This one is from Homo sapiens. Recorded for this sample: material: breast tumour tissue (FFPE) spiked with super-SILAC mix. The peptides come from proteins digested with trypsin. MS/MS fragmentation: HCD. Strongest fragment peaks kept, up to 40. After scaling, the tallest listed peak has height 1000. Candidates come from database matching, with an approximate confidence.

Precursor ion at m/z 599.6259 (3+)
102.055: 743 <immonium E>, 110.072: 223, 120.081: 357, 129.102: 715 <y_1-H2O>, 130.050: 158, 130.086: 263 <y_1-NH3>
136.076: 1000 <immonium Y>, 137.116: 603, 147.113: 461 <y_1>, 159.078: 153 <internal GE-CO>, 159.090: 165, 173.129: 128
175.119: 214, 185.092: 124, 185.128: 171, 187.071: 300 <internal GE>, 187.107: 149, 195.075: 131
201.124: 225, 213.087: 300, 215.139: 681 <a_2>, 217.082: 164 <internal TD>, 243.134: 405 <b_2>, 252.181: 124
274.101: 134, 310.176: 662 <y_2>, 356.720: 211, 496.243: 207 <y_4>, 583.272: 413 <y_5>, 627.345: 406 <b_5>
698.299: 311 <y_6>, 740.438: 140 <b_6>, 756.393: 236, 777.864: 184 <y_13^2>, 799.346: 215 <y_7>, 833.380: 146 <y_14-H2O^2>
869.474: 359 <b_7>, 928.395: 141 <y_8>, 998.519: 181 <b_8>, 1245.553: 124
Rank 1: LEIRDLEETDSGEYK (confidence 99%)
Formula: C76H121N19O31 | Theoretical neutral mass: 1795.8476 Da | Error: +4.6 ppm | Intensity explained: 69% | Protein: Sialoadhesin (SIGLEC1, Q9BZZ2) | Residues: 476-490 | Precursor neutral mass: 1795.856 Da | Stretches of unproven order: L1-E2, I3-D5, G12-E13